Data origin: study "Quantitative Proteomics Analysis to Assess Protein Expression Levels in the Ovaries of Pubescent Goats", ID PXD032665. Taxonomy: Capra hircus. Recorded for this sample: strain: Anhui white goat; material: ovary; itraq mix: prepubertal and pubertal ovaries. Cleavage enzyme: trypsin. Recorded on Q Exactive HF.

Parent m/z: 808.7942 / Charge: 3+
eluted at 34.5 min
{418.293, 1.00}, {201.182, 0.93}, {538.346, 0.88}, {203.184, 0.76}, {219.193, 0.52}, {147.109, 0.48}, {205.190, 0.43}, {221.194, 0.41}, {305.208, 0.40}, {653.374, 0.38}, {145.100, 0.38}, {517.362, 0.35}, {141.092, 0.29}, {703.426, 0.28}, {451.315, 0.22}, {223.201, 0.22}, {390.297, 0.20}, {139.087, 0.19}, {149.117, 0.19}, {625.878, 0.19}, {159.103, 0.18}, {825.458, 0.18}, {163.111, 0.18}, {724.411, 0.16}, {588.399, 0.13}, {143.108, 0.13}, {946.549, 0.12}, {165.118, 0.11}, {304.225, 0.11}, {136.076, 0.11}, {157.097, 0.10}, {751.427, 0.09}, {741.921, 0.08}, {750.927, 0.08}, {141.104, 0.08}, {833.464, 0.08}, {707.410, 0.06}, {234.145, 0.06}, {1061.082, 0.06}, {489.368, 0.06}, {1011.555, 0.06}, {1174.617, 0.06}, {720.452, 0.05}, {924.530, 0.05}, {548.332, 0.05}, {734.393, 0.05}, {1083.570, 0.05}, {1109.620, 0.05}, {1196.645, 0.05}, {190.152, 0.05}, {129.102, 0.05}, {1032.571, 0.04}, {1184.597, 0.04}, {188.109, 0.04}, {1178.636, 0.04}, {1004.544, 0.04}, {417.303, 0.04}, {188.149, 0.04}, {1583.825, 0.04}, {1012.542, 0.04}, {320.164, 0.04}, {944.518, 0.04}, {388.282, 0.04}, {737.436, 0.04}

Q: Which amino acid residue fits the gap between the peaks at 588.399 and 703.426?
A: Measured gap 115.027 versus residue mass 115.027: a match to aspartate (D).

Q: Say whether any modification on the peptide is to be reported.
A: Yes. Present: an iTRAQ 8-plex tag on the N-terminus, an iTRAQ 8-plex tag on K5, deamidation on N12 and an iTRAQ 8-plex tag on K14.

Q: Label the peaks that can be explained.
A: 451.315 is y1 +K[iTRAQ8plex], 538.346 is y2 +S, 653.374 is y3 +N[Deamidated], 724.411 is y4 +A, 825.458 is y5 +T, 924.530 is y6 +V, 1011.555 is y7 +S, 1174.617 is y8 +Y, 418.293 is b1 +[iTRAQ8plex]-I, 517.362 is b2 +V, 588.399 is b3 +A, 703.426 is b4 +D, 625.878 is b6 2+ +K[iTRAQ8plex]D, 707.410 is b7 2+ +Y, 750.927 is b8 2+ +S, 741.921 is b8-H2O 2+, 390.297 is a1, 489.368 is a2, 734.393 is int(ADK[iTRAQ8plex]D), 136.076 is immonium Y, 305.208 is tag ion, 751.427 is b8 2+ M+1

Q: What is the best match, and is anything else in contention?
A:
* [iTRAQ8plex]-IVADK[iTRAQ8plex]DYSVTAN[Deamidated]SK[iTRAQ8plex] - 99%

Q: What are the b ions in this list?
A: b1, b2, b3, b4, b6, b7 and b8.

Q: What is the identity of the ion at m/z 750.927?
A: The signal at m/z 750.927 is annotated b8 2+: the first 8 residues (IVADKDYS), charge 2+.

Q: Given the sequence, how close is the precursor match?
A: m/z (calc) = 808.7965; error = -2.8 ppm.